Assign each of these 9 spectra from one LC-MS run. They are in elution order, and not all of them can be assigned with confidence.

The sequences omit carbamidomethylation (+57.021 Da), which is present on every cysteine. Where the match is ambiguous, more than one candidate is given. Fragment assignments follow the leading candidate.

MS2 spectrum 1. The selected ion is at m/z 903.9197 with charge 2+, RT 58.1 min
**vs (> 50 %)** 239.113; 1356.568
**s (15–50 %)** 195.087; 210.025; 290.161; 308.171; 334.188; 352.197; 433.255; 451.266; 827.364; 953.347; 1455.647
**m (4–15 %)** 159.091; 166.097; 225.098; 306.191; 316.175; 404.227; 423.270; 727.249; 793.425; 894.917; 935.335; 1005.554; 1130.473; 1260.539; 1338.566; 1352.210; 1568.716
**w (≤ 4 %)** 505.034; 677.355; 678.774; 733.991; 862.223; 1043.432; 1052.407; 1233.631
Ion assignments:
159.091,immonium W
239.113,b2
334.188,b3-H2O
352.197,b3
404.227,y3
423.270,a4
433.255,b4-H2O
451.266,b4
677.355,b6
827.364,y8
894.917,precursor-H2O^2
1043.432,y10
1130.473,y11
1338.566,y13-H2O
1356.568,y13
1455.647,y14
1568.716,y15
Putative peptide: HTIVPESTDGN[Ammonia-loss]GPDWAK - speculative, 35%

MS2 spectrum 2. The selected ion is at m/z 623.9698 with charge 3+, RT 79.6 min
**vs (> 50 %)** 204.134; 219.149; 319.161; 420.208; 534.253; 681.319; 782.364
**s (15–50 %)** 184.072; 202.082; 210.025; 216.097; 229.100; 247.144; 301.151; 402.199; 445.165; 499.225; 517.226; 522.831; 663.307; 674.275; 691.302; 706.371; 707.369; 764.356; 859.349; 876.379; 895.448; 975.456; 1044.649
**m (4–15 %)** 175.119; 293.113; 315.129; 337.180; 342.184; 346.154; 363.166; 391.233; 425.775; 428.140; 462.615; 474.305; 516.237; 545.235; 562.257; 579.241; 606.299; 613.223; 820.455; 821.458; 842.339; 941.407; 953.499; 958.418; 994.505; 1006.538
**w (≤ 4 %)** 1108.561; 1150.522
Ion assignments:
184.072,internal SN-H2O
202.082,internal SN
204.134,y2
216.097,internal NT
219.149,a2
247.144,b2
301.151,y3-H2O
315.129,internal NEA
319.161,y3
363.166,internal TFN
402.199,y4-H2O
420.208,y4
445.165,internal SNNE
516.237,y5-H2O
517.226,y5-NH3
534.253,y5
545.235,b5-NH3
562.257,b5
663.307,y6-H2O
674.275,b6-NH3
681.319,y6
691.302,b6
764.356,y7-H2O
782.364,y7
859.349,b8-NH3
876.379,b8
895.448,y8
958.418,b9-NH3
975.456,b9
1108.561,y10
Putative peptide: FVSNNEANVLTFNTN[Deamidated]GK - firm, 98%
Monoisotopic mass: 1868.8905 Da
Stretches of unproven order: F1-V2, S3-N5, G16-K17

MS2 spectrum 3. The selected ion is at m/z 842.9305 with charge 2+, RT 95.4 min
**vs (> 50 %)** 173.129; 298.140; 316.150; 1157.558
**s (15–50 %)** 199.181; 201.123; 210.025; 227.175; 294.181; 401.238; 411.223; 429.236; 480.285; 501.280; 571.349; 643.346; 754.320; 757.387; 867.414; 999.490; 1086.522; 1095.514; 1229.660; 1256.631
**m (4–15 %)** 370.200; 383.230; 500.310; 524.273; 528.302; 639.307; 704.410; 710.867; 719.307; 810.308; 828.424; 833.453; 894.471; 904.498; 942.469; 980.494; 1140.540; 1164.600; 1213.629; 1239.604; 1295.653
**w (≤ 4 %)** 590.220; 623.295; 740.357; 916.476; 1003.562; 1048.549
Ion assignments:
173.129,internal SL-CO
199.181,internal LL-CO
201.123,internal SL
227.175,internal LL
298.140,b3-H2O
316.150,b3
401.238,a4
411.223,b4-H2O
429.236,b4
480.285,y4
500.310,a5
528.302,b5
643.346,y5
740.357,y6-NH3
757.387,y6
828.424,y7
942.469,y8
999.490,y9
1086.522,y10
1140.540,y11-NH3
1157.558,y11
1239.604,y12-NH3
1256.631,y12
Putative peptide: N[Deamidated]SLLVASGNANYGYLK - firm, 98%
Monoisotopic mass: 1683.8468 Da
Stretches of unproven order: N1-L3, G13-K16

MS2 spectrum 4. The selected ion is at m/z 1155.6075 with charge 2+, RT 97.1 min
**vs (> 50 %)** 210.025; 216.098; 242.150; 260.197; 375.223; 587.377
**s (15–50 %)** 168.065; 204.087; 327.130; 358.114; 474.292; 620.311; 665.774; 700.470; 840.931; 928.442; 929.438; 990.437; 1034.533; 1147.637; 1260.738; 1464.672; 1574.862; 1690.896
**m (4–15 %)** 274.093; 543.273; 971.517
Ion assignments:
216.098,internal QS
242.150,b2
260.197,y2
375.223,y3
474.292,y4
587.377,y5
620.311,b5
1034.533,y18^2
1147.637,y10
1260.738,y11
Putative peptide: LQSQYN[Deamidated]GKELTTNMIIVDLK as its M+1 isotope - good, 90%
Monoisotopic mass: 2308.1984 Da
Stretches of unproven order: L1-Q2, S3-Y5, N6-E9, T11-I15, L19-K20

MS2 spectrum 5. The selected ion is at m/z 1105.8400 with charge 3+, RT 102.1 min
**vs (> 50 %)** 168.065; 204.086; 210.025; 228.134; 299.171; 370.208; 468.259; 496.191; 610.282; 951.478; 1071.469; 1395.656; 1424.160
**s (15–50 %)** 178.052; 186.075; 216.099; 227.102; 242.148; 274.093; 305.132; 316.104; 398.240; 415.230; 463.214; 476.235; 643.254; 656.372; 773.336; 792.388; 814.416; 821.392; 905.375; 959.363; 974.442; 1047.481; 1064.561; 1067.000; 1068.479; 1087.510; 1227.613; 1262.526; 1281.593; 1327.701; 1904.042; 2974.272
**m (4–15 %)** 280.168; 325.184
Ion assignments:
468.259,y4
476.235,y8^2
814.416,y7
951.478,y8
1064.561,y9
1227.613,y10
1262.526,b11
1424.160,b24^2
Putative peptide: IPEGPDFFDEDYTGNQYVYLHAQFPSHK as its M+1 isotope - tentative, 50%; IPEGPDFFDEDYTGN[Deamidated]QYVYLHAQFPSHK - speculative, 5%

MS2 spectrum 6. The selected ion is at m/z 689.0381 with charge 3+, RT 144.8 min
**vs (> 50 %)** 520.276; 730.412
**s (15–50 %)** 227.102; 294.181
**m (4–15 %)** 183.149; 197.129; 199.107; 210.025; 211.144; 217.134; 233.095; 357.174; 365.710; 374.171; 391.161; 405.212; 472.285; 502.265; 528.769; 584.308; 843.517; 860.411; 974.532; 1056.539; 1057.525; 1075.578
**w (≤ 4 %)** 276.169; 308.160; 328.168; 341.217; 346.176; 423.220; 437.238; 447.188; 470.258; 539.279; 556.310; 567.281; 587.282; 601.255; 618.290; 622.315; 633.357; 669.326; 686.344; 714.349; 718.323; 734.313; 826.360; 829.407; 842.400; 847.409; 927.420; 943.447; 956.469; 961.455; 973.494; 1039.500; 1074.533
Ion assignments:
183.149,internal LP-CO
199.107,internal PE-CO
211.144,internal LP
227.102,internal PE
276.169,y2-H2O
294.181,y2
341.217,b3
357.174,internal NLE
365.710,y6^2
374.171,internal PEF
391.161,internal ENF
405.212,y3-H2O
423.220,y3
437.238,internal PIPE
470.258,b4
502.265,y4-H2O
520.276,y4
556.310,a5
567.281,b5-NH3
584.308,b5
633.357,y5
714.349,b6-NH3
730.412,y6
842.400,b7-H2O
860.411,b7
956.469,b8-NH3
973.494,b8
1056.539,b9-H2O
1057.525,b9-NH3
1074.533,b9
Putative peptide: LNLENFEITM[Oxidation]LPIPEFK as its M+1 isotope - good, 90%
Monoisotopic mass: 2063.0649 Da
Stretches of unproven order: L1-L3, F6-E7, M10-L11, F16-K17

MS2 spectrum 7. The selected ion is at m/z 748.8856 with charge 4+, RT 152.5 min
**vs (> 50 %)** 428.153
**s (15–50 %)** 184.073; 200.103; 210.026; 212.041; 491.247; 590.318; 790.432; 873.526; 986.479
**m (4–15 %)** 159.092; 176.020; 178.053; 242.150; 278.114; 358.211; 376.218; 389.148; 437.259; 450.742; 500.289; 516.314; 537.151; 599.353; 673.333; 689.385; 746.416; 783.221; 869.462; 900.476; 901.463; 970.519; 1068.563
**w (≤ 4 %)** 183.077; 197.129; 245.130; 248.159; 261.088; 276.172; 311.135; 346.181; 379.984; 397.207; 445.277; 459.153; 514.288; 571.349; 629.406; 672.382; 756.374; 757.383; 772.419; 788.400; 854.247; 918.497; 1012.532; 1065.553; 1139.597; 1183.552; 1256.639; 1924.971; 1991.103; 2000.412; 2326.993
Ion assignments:
183.077,b2-NH3
200.103,b2
248.159,y2
358.211,y3-H2O
376.218,y3
389.148,internal QME
397.207,internal PLAD
450.742,y8-H2O^2
491.247,y4
590.318,y5
689.385,y6
772.419,y7-H2O
790.432,y7
900.476,y8-H2O
901.463,y8-NH3
918.497,y8
986.479,b9
1065.553,y9
Putative peptide: AQFKPLADDLQAQMEQLFQTVVDQTK - good, 90%
Monoisotopic mass: 2991.5012 Da
Stretches of unproven order: A1-Q2, F3-D9, L10-L17, T25-K26

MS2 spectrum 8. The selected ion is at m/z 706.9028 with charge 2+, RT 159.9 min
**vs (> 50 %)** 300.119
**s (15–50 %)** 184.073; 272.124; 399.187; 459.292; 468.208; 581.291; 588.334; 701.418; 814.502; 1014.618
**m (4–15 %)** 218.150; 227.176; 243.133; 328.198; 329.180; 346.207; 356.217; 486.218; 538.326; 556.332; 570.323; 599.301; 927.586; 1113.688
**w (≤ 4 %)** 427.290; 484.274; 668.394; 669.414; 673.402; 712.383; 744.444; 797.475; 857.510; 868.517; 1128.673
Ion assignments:
218.150,y2
227.176,internal IL
243.133,internal LE
272.124,a3
300.119,b3
328.198,y3-H2O
329.180,y3-NH3
346.207,y3
356.217,internal LLE
399.187,b4
427.290,internal SILL
459.292,y4
468.208,b5-H2O
484.274,internal LELQ
486.218,b5
570.323,y5-H2O
581.291,b6-H2O
588.334,y5
599.301,b6
701.418,y6
712.383,b7
797.475,y7-NH3
814.502,y7
927.586,y8
1014.618,y9
1113.688,y10
Putative peptide: [Formyl]-GDVVSILLELQAK - good, 90%
Monoisotopic mass: 1411.7922 Da
Stretches of unproven order: G1-V3, A12-K13

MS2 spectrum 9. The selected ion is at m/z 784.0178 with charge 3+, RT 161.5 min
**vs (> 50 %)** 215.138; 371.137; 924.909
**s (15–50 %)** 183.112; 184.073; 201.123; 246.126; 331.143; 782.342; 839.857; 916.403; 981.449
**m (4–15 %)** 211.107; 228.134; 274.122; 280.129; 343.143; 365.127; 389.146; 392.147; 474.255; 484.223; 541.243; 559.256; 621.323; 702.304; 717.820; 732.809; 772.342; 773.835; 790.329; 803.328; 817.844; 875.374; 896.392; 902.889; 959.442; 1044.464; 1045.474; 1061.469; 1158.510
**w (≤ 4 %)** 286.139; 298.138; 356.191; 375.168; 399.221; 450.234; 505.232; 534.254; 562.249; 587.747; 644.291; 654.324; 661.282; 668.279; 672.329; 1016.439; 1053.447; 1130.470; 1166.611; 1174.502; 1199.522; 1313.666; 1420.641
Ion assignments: no ion series assigned
Putative peptide: none found

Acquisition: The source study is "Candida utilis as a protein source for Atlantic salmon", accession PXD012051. Sample source (organism): Salmo salar. Experimental condition: material: blood plasma. Protease: trypsin. Tandem mass spectra were obtained on Q Exactive.